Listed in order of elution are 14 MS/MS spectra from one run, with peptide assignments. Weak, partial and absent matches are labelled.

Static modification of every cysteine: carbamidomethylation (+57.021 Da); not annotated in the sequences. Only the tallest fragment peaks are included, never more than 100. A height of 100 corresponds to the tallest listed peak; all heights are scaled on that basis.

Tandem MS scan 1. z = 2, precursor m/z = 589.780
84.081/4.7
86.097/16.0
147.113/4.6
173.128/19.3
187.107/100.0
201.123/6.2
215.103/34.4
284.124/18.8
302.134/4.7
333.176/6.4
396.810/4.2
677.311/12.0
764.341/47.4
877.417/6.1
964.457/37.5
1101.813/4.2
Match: DVSLSSQEADK
Probability correct: 0.99
Annotation: 84.081 (K-NH3 immonium); 86.097 (L/I immonium); 147.113 (y1); 173.128 (internal SL-CO); 187.107 (a2); 201.123 (internal SL); 215.103 (b2); 284.124 (b3-H2O); 302.134 (b3); 333.176 (y3); 677.311 (y6); 764.341 (y7); 964.457 (y9)

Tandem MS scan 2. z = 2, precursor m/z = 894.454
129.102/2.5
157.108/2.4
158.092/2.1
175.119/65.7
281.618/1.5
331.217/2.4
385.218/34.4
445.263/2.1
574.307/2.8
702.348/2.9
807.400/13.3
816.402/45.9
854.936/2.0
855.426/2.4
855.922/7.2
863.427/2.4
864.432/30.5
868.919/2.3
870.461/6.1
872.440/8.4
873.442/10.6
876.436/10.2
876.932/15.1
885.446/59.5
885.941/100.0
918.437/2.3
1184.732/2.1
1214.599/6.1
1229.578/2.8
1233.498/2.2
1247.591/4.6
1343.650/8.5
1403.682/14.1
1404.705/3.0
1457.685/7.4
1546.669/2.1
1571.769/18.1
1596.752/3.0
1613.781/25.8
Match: RLDSIGVENTEENRR
Probability correct: 0.99
Annotation: 157.108 (y1-H2O); 158.092 (y1-NH3); 175.119 (y1); 331.217 (y2); 385.218 (b3); 445.263 (y3); 574.307 (y4); 702.348 (y12^2); 807.400 (b14^2); 816.402 (y14^2); 870.461 (b8); 885.446 (prec-H2O^2); 885.941 (prec-NH3^2); 918.437 (y7); 1214.599 (b11); 1343.650 (b12); 1403.682 (y12); 1457.685 (b13); 1596.752 (b14-NH3); 1613.781 (b14)

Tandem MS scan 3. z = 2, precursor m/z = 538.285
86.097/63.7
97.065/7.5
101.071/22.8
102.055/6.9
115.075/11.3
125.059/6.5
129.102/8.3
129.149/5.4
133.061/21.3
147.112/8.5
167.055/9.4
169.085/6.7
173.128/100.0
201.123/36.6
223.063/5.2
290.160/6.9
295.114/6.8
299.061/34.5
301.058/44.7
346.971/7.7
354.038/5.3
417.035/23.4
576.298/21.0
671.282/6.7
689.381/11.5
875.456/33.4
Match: TVADLGASVDK
Probability correct: 0.90
Annotation: 86.097 (L/I immonium); 129.102 (y1-H2O); 147.112 (y1); 173.128 (a2); 201.123 (b2); 576.298 (y6); 689.381 (y7)

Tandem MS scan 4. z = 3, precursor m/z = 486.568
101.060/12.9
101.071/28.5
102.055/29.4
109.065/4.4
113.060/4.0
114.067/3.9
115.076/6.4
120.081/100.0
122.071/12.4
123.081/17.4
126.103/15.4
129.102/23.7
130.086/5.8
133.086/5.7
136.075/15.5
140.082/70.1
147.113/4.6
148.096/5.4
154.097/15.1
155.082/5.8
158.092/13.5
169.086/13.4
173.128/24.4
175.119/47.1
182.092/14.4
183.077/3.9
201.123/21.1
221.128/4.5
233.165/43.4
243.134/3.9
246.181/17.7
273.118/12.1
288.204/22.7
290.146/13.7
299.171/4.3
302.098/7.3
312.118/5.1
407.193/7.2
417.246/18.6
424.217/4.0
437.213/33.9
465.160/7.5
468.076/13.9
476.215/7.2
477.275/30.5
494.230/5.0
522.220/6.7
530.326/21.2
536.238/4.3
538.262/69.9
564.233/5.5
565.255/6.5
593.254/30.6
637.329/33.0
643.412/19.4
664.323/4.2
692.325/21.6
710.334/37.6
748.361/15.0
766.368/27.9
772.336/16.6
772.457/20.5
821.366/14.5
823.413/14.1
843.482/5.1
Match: KYDDAVEVTFDR
Probability correct: 0.99
Annotation: 102.055 (E immonium); 120.081 (F immonium); 136.075 (Y immonium); 158.092 (y1-NH3); 173.128 (internal VT-CO); 175.119 (y1); 201.123 (internal VT); 273.118 (y2-NH3); 290.146 (y2); 302.098 (internal DDA); 407.193 (b3); 424.217 (y7-H2O^2); 437.213 (y3); 465.160 (internal YDDA); 522.220 (b4); 538.262 (y4); 593.254 (b5); 637.329 (y5); 692.325 (b6); 748.361 (y6-H2O); 766.368 (y6); 821.366 (b7)

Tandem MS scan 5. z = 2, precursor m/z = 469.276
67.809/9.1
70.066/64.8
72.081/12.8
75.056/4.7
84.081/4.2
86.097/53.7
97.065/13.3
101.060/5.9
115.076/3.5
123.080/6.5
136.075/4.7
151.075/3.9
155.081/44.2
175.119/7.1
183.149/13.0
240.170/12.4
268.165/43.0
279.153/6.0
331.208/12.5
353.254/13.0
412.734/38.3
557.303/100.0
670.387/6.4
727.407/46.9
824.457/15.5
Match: LPGLPEGVR
Probability correct: 0.99
Annotation: 70.066 (P immonium); 72.081 (V immonium); 86.097 (L/I immonium); 155.081 (internal PG); 175.119 (y1); 183.149 (a2); 240.170 (a3); 268.165 (b3); 279.153 (y5^2); 331.208 (y3); 412.734 (y8^2); 557.303 (y5); 670.387 (y6); 727.407 (y7); 824.457 (y8)

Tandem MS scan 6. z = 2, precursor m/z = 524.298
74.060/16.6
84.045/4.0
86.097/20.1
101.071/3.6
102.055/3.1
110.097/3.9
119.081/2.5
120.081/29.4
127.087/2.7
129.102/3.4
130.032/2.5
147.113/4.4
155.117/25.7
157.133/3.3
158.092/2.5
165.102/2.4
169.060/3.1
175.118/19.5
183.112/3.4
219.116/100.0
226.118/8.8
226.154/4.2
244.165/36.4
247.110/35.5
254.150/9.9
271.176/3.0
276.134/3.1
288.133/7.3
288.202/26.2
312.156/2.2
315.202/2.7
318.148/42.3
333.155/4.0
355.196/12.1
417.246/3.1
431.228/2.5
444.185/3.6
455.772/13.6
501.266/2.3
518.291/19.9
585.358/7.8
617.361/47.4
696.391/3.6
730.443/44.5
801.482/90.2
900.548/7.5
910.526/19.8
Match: M[Oxidation]VAIVTELR
Probability correct: 0.99
Annotation: 74.060 (T immonium); 84.045 (E-H2O immonium); 86.097 (L/I immonium); 102.055 (E immonium); 158.092 (y1-NH3); 175.118 (y1); 183.112 (b2-CH4SO); 219.116 (a2); 247.110 (b2); 254.150 (b3-CH4SO); 271.176 (y2-NH3); 288.202 (y2); 318.148 (b3); 417.246 (y3); 431.228 (b4); 501.266 (y4-NH3); 518.291 (y4); 617.361 (y5); 696.391 (b7-CH4SO); 730.443 (y6); 801.482 (y7); 900.548 (y8)

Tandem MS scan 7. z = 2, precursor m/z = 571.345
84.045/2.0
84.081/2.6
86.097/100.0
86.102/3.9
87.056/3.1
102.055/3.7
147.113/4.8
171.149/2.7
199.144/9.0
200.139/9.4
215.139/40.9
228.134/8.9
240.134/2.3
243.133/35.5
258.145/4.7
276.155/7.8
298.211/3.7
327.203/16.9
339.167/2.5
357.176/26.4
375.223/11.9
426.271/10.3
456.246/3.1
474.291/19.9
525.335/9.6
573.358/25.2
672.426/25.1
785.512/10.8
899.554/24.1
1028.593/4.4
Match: IENLVVVVEK
Probability correct: 0.99
Annotation: 84.045 (E-H2O immonium); 84.081 (K-NH3 immonium); 86.097 (L/I immonium); 87.056 (N immonium); 102.055 (E immonium); 147.113 (y1); 171.149 (internal VV-CO); 199.144 (internal VV); 200.139 (internal NL-CO); 215.139 (a2); 228.134 (internal NL); 243.133 (b2); 258.145 (y2-H2O); 276.155 (y2); 298.211 (internal VVV); 327.203 (internal NLV); 339.167 (b3-H2O); 357.176 (b3); 375.223 (y3); 426.271 (internal NLVV); 456.246 (internal ENLV); 474.291 (y4); 573.358 (y5); 672.426 (y6); 785.512 (y7); 899.554 (y8); 1028.593 (y9)

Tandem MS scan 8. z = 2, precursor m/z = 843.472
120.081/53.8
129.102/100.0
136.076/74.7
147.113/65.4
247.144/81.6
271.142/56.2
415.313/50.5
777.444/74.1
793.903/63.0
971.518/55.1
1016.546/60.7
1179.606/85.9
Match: FVVQAAVGHPLTVYGK
Probability correct: 0.90
Annotation: 120.081 (F immonium); 129.102 (y1-H2O); 136.076 (Y immonium); 147.113 (y1); 247.144 (b2); 271.142 (internal QAA); 777.444 (y7); 971.518 (y9)

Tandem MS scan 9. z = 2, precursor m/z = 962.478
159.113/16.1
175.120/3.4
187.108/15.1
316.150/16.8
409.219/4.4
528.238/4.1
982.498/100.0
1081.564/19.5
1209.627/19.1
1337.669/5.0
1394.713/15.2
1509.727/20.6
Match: SVEVDGQQVPYELAYAR
Probability correct: 0.99
Annotation: 159.113 (a2); 175.120 (y1); 187.108 (b2); 316.150 (b3); 409.219 (y3); 982.498 (y8); 1081.564 (y9); 1209.627 (y10); 1337.669 (y11); 1394.713 (y12); 1509.727 (y13)

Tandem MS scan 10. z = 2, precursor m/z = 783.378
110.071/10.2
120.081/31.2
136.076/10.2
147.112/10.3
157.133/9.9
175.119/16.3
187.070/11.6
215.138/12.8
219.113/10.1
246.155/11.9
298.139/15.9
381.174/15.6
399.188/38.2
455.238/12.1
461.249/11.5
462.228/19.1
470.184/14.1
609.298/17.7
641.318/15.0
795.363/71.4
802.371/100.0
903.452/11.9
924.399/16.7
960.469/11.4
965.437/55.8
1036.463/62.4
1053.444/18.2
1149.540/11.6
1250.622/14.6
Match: DSITIAYPDEGAWK
Probability correct: 0.99
Annotation: 136.076 (Y immonium); 147.112 (y1); 187.070 (internal EG); 215.138 (internal IT); 298.139 (b3-H2O); 399.188 (b4-H2O); 461.249 (y4); 470.184 (internal PDEGA); 802.371 (y7); 965.437 (y8); 1036.463 (y9); 1149.540 (y10); 1250.622 (y11)

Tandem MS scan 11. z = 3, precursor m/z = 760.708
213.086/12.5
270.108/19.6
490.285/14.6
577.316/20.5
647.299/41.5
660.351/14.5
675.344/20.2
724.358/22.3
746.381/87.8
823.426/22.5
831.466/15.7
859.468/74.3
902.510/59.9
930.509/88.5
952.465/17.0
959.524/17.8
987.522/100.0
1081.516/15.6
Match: LRFEEALAGPDEEVM[Oxidation]STLEK
Probability correct: 0.99
Annotation: 213.086 (internal PD); 270.108 (internal GPD); 490.285 (y4); 577.316 (y5); 647.299 (y11^2); 675.344 (b5); 724.358 (y6); 746.381 (b6); 823.426 (y7); 859.468 (b7); 902.510 (a8); 930.509 (b8); 952.465 (y8); 987.522 (b9); 1081.516 (y9)

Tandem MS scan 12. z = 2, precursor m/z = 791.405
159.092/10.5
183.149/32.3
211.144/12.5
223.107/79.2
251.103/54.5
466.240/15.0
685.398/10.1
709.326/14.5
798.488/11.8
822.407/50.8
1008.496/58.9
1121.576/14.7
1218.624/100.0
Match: SYLPLWLQDAGYR
Probability correct: 0.99
Annotation: 159.092 (W immonium); 183.149 (internal LP-CO); 211.144 (internal LP); 223.107 (a2); 251.103 (b2); 466.240 (y4); 709.326 (y6); 822.407 (y7); 1008.496 (y8); 1121.576 (y9); 1218.624 (y10)

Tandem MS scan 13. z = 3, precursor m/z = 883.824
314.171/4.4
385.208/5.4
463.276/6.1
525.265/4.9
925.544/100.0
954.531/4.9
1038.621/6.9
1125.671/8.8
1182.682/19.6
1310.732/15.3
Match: LAIEASAAGLGVGSAAGAGSLPAAAVVLER
Probability correct: 0.60
Annotation: 314.171 (internal AIE); 385.208 (internal AIEA); 463.276 (y9^2); 925.544 (y9); 954.531 (b11); 1038.621 (y10); 1125.671 (y11); 1182.682 (y12); 1310.732 (y14)

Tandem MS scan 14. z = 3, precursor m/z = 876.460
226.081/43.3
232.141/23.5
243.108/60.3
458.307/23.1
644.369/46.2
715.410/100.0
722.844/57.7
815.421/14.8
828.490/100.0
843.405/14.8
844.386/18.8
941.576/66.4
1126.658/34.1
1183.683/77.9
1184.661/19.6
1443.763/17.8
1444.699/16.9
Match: NQPEAGQFNVVM[Oxidation]LGNALLAADLLGR
Probability correct: 0.90
Annotation: 226.081 (b2-NH3); 232.141 (y2); 243.108 (b2); 458.307 (y4); 644.369 (y6); 715.410 (y7); 828.490 (y8); 941.576 (y9); 1126.658 (y11); 1183.683 (y12); 1444.699 (b13)

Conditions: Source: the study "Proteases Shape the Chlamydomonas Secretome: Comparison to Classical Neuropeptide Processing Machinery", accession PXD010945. Biological source: Chlamydomonas reinhardtii. The sample: material: soluble secretome of mating gametes; extract: SDS-PAGE gel slice, tryptic digest. The proteins underwent trypsin digestion. Tandem mass spectra were obtained on Orbitrap Fusion.